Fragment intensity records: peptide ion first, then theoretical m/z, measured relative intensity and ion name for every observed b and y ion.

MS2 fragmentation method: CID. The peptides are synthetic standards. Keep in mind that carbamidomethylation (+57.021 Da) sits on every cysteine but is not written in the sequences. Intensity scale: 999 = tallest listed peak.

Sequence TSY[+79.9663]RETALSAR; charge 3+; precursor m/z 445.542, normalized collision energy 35
167.098 10 y3++
175.119 390 y1
189.087 130 b2
223.640 40 y4++
246.156 210 y2
259.158 60 y5++
294.613 40 b4++
309.682 40 y6++
333.188 999 y3
359.134 400 b5++
374.203 250 y7++
409.658 779 b6++
432.117 210 b3
445.176 20 b7++
446.272 40 y4
452.254 50 y8++
501.718 170 b8++
517.309 819 y5
545.234 120 b9++
573.769 979 y9++
580.753 190 b10++
588.218 70 b4
617.285 969 y10++
618.357 360 y6
717.260 190 b5
747.400 10 y7
818.308 30 b6
889.345 80 b7

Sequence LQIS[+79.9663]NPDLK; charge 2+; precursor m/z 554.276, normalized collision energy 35
242.150 989 b2
260.197 390 y2
293.663 10 y5++
355.234 200 b3
375.224 20 y3
433.705 30 y7++
472.277 519 y4
497.734 200 y8++
522.232 50 b4
586.320 150 y5
636.275 170 b5
733.328 20 b6
753.318 519 y6
848.355 360 b7
866.402 999 y7
961.439 70 b8

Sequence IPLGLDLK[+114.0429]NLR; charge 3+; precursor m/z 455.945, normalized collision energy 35
175.119 61 y1
211.144 92 b2
288.203 61 y2
322.696 154 y4++
324.228 31 b3
379.238 599 y5++
381.250 46 b4
402.246 338 y3
436.751 307 y6++
482.795 46 b8++
493.293 15 y7++
494.334 46 b5
521.804 123 y8++
539.816 108 b9++
578.346 369 y9++
596.358 46 b10++
609.361 323 b6
626.872 999 y10++
644.384 92 y4
722.445 61 b7
757.468 31 y5
872.495 15 y6

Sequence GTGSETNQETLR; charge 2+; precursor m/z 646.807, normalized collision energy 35
288.203 120 y2
303.130 40 b4
389.251 386 y3
431.225 27 y7++
432.173 80 b5
495.746 53 y8++
518.293 480 y4
533.220 67 b6
539.262 93 y9++
567.773 506 y10++
618.297 67 y11++
760.395 639 y6
775.322 67 b8
861.442 999 y7
904.364 93 b9
990.485 306 y8
1005.412 40 b10
1077.517 67 y9
1118.496 67 b11
1134.539 80 y10

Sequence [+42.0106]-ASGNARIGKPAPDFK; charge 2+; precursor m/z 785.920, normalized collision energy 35
294.181 270 y2
372.151 10 b4
385.201 30 b8++
409.208 20 y3
443.188 50 b5
497.775 10 b10++
506.261 380 y4
533.294 20 b11++
564.830 20 y10++
577.298 40 y5
599.290 160 b6
600.348 60 y11++
639.333 909 b13++
657.370 50 y12++
674.351 490 y6
685.881 30 y13++
712.374 200 b7
712.868 110 b14++
729.397 110 y14++
769.395 170 b8
802.446 30 y7
859.467 50 y8
897.490 999 b9
972.551 70 y9
994.543 20 b10
1065.580 619 b11
1128.652 20 y10
1199.690 10 y11
1277.660 420 b13
1424.728 10 b14

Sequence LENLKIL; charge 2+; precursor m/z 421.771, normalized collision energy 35
132.102 80 y1
243.134 519 b2
243.686 60 y4++
245.186 90 y2
356.224 90 b6++
357.177 90 b3
373.281 110 y3
470.261 110 b4
486.365 90 y4
598.356 110 b5
600.408 999 y5
711.440 380 b6
729.451 100 y6

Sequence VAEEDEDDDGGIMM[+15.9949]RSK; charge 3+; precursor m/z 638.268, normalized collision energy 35
300.155 30 b3
429.198 20 b4
448.228 30 y8++
505.742 20 y9++
544.225 20 b5
563.255 50 y10++
620.768 110 y11++
685.290 70 y12++
742.803 220 y13++
807.325 340 y14++
840.330 30 b15++
871.846 999 y15++
907.364 340 y16++

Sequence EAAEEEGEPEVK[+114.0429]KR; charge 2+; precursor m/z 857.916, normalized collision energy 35
303.214 30 y2
401.167 20 b4
528.793 40 y8++
530.209 30 b5
545.352 140 y3
593.315 40 y9++
644.420 140 y4
657.836 130 y10++
659.252 40 b6
716.273 40 b7
722.357 80 y11++
757.876 190 y12++
773.463 20 y5
793.394 90 y13++
845.316 80 b8
870.516 999 y6
999.558 80 y7
1056.580 380 y8
1071.411 20 b10
1170.480 20 b11
1185.622 140 y9
1314.665 60 y10
1412.618 10 b12
1443.707 20 y11
1540.713 30 b13

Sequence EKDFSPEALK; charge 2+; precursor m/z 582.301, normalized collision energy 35
258.145 70 b2
260.197 50 y2
331.234 130 y3
373.172 120 b3
452.706 30 b8++
453.732 20 y8++
460.277 40 y4
509.248 60 b9++
517.779 360 y9++
520.240 90 b4
557.329 579 y5
607.272 30 b5
644.361 579 y6
704.325 20 b6
791.430 460 y7
833.368 40 b7
904.405 20 b8
906.457 999 y8
1017.489 110 b9

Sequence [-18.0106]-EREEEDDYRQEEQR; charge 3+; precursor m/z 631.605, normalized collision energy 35
268.140 10 b2
303.178 140 y2
397.183 10 b3
432.220 30 y3
504.746 999 y7++
526.226 30 b4
561.263 10 y4
562.260 190 y8++
602.747 20 b9++
619.773 30 y9++
655.268 30 b5
684.295 30 y10++
689.321 30 y5
731.297 30 b11++
748.816 20 y11++
770.295 110 b6
795.819 290 b12++
813.337 50 y12++
859.848 40 b13++
885.322 619 b7

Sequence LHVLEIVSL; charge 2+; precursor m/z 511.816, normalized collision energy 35
219.134 539 y2
251.150 20 b2
318.202 150 y3
350.219 20 b3
402.753 140 b7++
431.286 90 y4
446.269 490 b8++
463.303 30 b4
560.329 30 y5
592.345 140 b5
705.429 350 b6
804.498 999 b7
891.530 230 b8

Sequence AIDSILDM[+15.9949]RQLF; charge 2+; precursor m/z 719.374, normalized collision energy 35
279.170 30 y2
300.155 20 b3
387.187 30 b4
500.271 60 b5
516.263 10 b9++
526.284 10 y8++
563.330 50 y4
569.800 10 y9++
580.292 549 b10++
613.356 70 b6
627.313 100 y10++
636.834 999 b11++
710.365 130 y5
728.383 10 b7
825.392 150 y6
875.418 20 b8
938.476 180 y7
1031.519 40 b9
1051.560 10 y8
1138.593 20 y9
1159.578 140 b10
1253.620 20 y10
1272.662 10 b11